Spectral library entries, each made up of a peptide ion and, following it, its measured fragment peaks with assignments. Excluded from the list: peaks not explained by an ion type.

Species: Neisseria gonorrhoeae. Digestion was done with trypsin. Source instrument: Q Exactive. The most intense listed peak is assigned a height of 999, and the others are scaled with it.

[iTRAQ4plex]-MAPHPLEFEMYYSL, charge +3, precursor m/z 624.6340
```
110.07	158 (immonium H)
120.08	189 (immonium F)
132.10	119 (y1)
136.08	791 (immonium Y)
145.11	158 (cleaved tag)
183.15	92 (internal-PL-CO)
207.12	70 (internal-PH-CO)
211.14	67 (internal-PL)
219.13	160 (y2)
235.12	35 (internal-PH)
339.68	67 (b5++)
340.19	115 (internal-PLE)
347.19	66 (b2)
396.22	128 (b6++)
553.31	224 (a4)
581.30	837 (b4)
658.29	122 (y5-H2O)
763.44	325 (a6)
791.43	69 (b6)
920.47	789 (b7)
1067.55	296 (b8)
1196.59	999 (b9)
1327.62	88 (b10)
```
Confidence: 0.99

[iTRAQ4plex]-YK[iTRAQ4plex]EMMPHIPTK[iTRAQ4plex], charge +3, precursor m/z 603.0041
```
110.07	298 (immonium H)
136.08	122 (immonium Y)
145.11	309 (cleaved tag)
207.12	169 (internal-PH-CO)
235.12	145 (internal-PH)
291.22	559 (y1)
374.25	45 (y2-H2O)
392.26	277 (y2)
402.25	108 (internal-K[iTRAQ4plex]E)
489.32	858 (y3)
651.34	56 (b8-NH3++)
681.42	104 (a3)
709.41	482 (b3)
840.45	774 (b4)
943.50	275 (a5)
971.49	999 (b5)
1068.55	137 (b6)
1177.61	519 (a7)
1205.61	518 (b7)
```
Confidence: 0.99